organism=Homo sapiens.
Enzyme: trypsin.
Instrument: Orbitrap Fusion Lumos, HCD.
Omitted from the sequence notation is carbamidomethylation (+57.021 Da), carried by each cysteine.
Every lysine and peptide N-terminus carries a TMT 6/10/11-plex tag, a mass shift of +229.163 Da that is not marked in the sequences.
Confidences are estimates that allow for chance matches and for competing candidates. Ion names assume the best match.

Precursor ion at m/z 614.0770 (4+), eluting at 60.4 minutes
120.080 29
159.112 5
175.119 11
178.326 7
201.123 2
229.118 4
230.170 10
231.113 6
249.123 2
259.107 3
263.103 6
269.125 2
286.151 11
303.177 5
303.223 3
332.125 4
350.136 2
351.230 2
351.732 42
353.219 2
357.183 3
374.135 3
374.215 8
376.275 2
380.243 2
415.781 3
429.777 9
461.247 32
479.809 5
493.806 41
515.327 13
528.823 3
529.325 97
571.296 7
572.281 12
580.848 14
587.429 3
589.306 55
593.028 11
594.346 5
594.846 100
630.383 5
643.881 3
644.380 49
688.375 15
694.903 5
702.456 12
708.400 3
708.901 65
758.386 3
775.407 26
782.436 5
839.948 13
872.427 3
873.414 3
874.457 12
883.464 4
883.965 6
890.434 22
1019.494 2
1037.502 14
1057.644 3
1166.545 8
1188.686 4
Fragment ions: 120.080 -> imm F, 175.119 -> y1, 201.123 -> internal-VE-CO, 229.118 -> internal-VE, 230.170 -> cleaved tag, 263.103 -> internal-FD, 286.151 -> y2-NH3, 303.177 -> y2, 332.125 -> internal-FDS-H2O, 350.136 -> internal-FDS, 351.732 -> b2++, 374.215 -> y3, 380.243 -> b3++, 429.777 -> b4++, 461.247 -> y4, 493.806 -> b5++, 529.325 -> b6++, 571.296 -> y5-H2O, 572.281 -> y5-NH3, 587.429 -> b1, 589.306 -> y5, 594.846 -> b7++, 644.380 -> b8++, 688.375 -> y6, 702.456 -> b2, 708.901 -> b9++, 758.386 -> y7-NH3, 775.407 -> y7, 782.436 -> b10++, 839.948 -> b11++, 872.427 -> y8-H2O, 873.414 -> y8-NH3, 874.457 -> b12-H2O++, 883.464 -> b12++, 883.965 -> b12++ iso1, 890.434 -> y8, 1019.494 -> y9-H2O, 1037.502 -> y9, 1057.644 -> b6, 1166.545 -> y10, 1188.686 -> b7
Candidate sequences:
* KN[Deamidated]GVQAMVEFDSVQSAQR, 0.99
Elemental formula: C99[13C]8H175N27[15N]2O34S
Mass error: +0.1 ppm
Cleavages seen: 17 of 17
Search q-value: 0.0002
Protein's organism: Homo sapiens
Observed mass: 2452.279 Da
Order not fixed by the main ion series: none